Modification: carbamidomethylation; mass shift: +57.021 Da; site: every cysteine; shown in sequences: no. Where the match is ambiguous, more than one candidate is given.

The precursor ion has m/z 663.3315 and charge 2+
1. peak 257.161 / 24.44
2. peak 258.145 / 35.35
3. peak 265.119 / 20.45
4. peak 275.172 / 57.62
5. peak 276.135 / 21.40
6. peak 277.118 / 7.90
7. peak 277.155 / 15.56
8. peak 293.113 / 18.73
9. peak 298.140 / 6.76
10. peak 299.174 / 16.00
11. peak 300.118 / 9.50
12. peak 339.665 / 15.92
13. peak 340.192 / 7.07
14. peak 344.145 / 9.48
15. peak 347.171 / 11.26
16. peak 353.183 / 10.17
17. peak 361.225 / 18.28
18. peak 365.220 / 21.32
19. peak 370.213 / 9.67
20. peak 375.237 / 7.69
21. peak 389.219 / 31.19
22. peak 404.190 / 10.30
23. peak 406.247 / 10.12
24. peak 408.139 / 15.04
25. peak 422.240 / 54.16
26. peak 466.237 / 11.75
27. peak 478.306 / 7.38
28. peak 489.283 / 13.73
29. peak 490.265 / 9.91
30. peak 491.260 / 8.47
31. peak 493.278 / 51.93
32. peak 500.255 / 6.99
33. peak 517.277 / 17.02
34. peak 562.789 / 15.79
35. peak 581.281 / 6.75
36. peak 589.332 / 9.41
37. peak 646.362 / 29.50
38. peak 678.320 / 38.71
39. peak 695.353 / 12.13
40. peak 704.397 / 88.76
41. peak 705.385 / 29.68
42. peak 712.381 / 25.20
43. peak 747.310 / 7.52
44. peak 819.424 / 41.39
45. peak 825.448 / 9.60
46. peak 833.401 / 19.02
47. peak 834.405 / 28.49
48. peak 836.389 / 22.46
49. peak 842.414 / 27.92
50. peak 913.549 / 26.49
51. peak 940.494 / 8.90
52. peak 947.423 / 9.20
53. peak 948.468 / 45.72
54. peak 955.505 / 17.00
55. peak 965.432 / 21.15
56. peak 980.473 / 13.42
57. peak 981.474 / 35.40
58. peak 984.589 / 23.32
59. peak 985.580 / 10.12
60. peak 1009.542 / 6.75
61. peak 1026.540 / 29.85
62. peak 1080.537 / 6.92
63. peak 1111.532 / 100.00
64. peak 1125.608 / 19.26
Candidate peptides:
  TLYEDPEIFAK: 90%
Monoisotopic mass: 1324.6551 Da | Matched intensity: 24% | Backbone bonds with an ion: 6 of 10 | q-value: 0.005 | Organism: Myxococcus xanthus | Order not shown by the fragments: T1-L2, P6-E7, F9-K11
Fragment assignments: y3 (365.22), y4 (478.31), y6 (704.40), y7 (819.42), y8 (948.47), y9 (1111.53), y5-H2O (589.33), internal-YED (408.14)
Further peaks fit a co-eluting peptide: AQVALFNAATYR, 2+, precursor 662.85. Ions: b3 (299.17), y7 (842.41), y8 (955.51), y9 (1026.54), y10 (1125.61)

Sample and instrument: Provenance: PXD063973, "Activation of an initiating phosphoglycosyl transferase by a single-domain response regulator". Biological source: Myxococcus xanthus DK 1622. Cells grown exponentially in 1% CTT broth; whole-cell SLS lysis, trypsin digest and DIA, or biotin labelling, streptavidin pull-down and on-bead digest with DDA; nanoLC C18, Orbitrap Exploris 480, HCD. Experimental condition: strain: DK1622 background; material: cells. For digestion, trypsin was used. Spectra from Orbitrap Exploris 480, fragmentation method HCD.